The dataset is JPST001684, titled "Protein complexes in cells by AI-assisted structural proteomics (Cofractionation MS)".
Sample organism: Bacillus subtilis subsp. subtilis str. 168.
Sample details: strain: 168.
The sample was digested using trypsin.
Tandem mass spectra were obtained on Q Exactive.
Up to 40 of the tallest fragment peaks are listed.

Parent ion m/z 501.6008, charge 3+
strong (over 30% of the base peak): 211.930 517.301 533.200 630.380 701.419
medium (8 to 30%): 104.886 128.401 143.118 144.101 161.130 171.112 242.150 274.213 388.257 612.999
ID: unknown
Neutral mass: 1501.781 Da